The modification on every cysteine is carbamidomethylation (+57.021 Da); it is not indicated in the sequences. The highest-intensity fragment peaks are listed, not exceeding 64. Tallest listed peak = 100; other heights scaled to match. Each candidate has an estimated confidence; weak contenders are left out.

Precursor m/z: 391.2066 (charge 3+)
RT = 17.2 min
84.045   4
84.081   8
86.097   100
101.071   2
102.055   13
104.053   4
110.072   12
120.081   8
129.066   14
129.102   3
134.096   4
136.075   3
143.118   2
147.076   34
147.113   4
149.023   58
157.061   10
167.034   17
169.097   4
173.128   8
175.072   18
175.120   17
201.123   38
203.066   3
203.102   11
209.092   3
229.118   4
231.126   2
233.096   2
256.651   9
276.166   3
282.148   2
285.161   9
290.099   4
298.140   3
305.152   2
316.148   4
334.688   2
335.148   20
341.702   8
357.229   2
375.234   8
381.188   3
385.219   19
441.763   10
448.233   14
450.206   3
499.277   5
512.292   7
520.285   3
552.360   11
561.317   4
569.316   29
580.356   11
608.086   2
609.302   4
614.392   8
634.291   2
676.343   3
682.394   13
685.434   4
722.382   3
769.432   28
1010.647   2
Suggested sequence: SSDLSLGHVTR (prob. 99%)
Molecular formula: C48H82N16O18
Precursor mass error: -1.1 ppm
Explained intensity: 60%
Protein: Sedoheptulokinase (SHPK, Q9UHJ6)
Measured neutral mass: 1170.598 Da
Residues whose order the peaks leave open: none
Annotated peaks: 86.097 [Imm-L/I] | 110.072 [Imm-H] | 147.076 [a2] | 157.061 [b2-H2O] | 173.128 [LS-CO internal] | 175.072 [b2] | 175.120 [y1] | 201.123 [LS internal] | 203.066 [SD internal] | 229.118 [DL internal] | 256.651 [y4²⁺] | 276.166 [y2] | 285.161 [y5²⁺] | 290.099 [b3] | 298.140 [SDL-H2O internal] | 316.148 [SDL internal] | 341.702 [y6²⁺] | 357.229 [y3-H2O] | 375.234 [y3] | 385.219 [y7²⁺] | 441.763 [y8²⁺] | 499.277 [y9²⁺] | 512.292 [y4] | 569.316 [y5] | 682.394 [y6] | 769.432 [y7]

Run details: organism=Homo sapiens. Recorded for this sample: run type: fraction series; strain: Hep3B; material: cells; health: hepatocellular carcinoma; method: Q Exactive, data-dependent LC-MS/MS; fraction: fraction 1. Fragmentation | HCD.